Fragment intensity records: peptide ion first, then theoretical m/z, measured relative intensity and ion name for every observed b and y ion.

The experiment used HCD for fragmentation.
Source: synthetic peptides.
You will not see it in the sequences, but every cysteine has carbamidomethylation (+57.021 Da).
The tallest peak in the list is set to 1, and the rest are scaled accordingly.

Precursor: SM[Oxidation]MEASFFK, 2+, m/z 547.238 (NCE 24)
productMz=147.11; intensity=0.05; label=y1+
productMz=235.07; intensity=0.52; label=b2+
productMz=294.18; intensity=0.06; label=y2+
productMz=366.12; intensity=0.08; label=b3+
productMz=430.20; intensity=0.02; label=y7++
productMz=441.25; intensity=0.04; label=y3+
productMz=495.16; intensity=0.05; label=b4+
productMz=503.72; intensity=0.13; label=y8++
productMz=528.28; intensity=0.08; label=y4+
productMz=566.19; intensity=0.02; label=b5+
productMz=599.32; intensity=0.18; label=y5+
productMz=653.23; intensity=0.01; label=b6+
productMz=728.36; intensity=0.25; label=y6+
productMz=800.30; intensity=0.01; label=b7+
productMz=859.40; intensity=1.00; label=y7+
productMz=947.36; intensity=0.01; label=b8+
productMz=1006.44; intensity=0.01; label=y8+

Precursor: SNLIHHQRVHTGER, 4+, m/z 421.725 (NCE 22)
productMz=175.12; intensity=0.03; label=y1+
productMz=202.08; intensity=0.22; label=b2+
productMz=231.62; intensity=0.03; label=y4++
productMz=315.17; intensity=0.06; label=b3+
productMz=361.18; intensity=0.03; label=y3+
productMz=373.86; intensity=0.07; label=y9+++
productMz=419.55; intensity=0.38; label=y10+++
productMz=457.24; intensity=0.43; label=y11+++
productMz=460.91; intensity=0.05; label=b12+++
productMz=462.23; intensity=0.03; label=y4+
productMz=491.76; intensity=0.05; label=y8++
productMz=494.94; intensity=1.00; label=y12+++
productMz=532.95; intensity=0.35; label=y13+++
productMz=560.29; intensity=0.11; label=y9++
productMz=611.83; intensity=0.02; label=b10++
productMz=628.82; intensity=0.08; label=y10++
productMz=685.36; intensity=0.02; label=y11++
productMz=690.87; intensity=0.03; label=b12++

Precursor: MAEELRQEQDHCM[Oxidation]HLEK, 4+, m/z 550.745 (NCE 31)
productMz=147.11; intensity=0.35; label=y1+
productMz=203.08; intensity=0.10; label=b2+
productMz=276.16; intensity=0.08; label=y2+
productMz=485.72; intensity=0.09; label=y7++
productMz=580.60; intensity=0.11; label=y13+++
productMz=623.62; intensity=0.09; label=y14+++
productMz=642.27; intensity=0.05; label=b15+++
productMz=666.63; intensity=0.55; label=y15+++
productMz=684.30; intensity=0.11; label=b11++
productMz=690.31; intensity=1.00; label=y16+++
productMz=833.36; intensity=0.06; label=y6+
productMz=962.91; intensity=0.04; label=b15++

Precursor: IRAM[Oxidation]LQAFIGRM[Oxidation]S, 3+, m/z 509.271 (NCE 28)
productMz=106.05; intensity=0.14; label=y1+
productMz=244.64; intensity=0.12; label=b4++
productMz=290.15; intensity=0.19; label=y5++
productMz=301.18; intensity=0.13; label=b5++
productMz=363.68; intensity=0.13; label=y6++
productMz=365.21; intensity=0.43; label=b6++
productMz=400.73; intensity=0.39; label=b7++
productMz=466.21; intensity=1.00; label=y4+
productMz=474.26; intensity=0.10; label=b8++
productMz=488.26; intensity=0.39; label=b4+
productMz=579.29; intensity=0.84; label=y5+
productMz=601.35; intensity=0.30; label=b5+
productMz=726.36; intensity=0.54; label=y6+
productMz=729.41; intensity=0.25; label=b6+
productMz=797.40; intensity=0.51; label=y7+
productMz=800.44; intensity=0.52; label=b7+
productMz=947.51; intensity=0.28; label=b8+